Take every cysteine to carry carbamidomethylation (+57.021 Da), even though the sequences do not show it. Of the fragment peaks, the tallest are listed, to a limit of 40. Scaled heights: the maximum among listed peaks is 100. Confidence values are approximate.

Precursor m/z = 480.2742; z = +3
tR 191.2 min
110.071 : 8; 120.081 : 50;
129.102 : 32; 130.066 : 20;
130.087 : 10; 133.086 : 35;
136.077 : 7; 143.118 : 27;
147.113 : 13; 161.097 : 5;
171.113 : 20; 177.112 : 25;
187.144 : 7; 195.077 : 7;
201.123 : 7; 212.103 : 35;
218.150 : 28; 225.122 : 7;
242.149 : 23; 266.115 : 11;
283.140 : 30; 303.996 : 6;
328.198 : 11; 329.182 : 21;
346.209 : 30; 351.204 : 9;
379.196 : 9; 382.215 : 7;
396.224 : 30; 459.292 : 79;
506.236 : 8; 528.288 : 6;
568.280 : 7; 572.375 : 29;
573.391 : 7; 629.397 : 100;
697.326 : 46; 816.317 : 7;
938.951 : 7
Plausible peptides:
- NPALWDLGIIQAK, firm, 99%
Modifications: none
Cleavages seen: 10 of 12
Organism: Homo sapiens
Interpreted peaks: 129.102 -> y1-H2O | 130.087 -> y1-NH3 | 143.118 -> internal LG-CO | 147.113 -> y1 | 171.113 -> internal LG | 195.077 -> b2-NH3 | 201.123 -> y2-NH3 | 212.103 -> b2 | 218.150 -> y2 | 242.149 -> internal IQ | 266.115 -> b3-NH3 | 283.140 -> b3 | 328.198 -> y3-H2O | 329.182 -> y3-NH3 | 346.209 -> y3 | 379.196 -> b4-NH3 | 396.224 -> b4 | 459.292 -> y4 | 572.375 -> y5 | 629.397 -> y6 | 697.326 -> b6

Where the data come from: The sample material stems from Homo sapiens. Sample details: method: Q Exactive, LC-MS/MS. The proteins were cleaved with trypsin. Precursors were fragmented using HCD.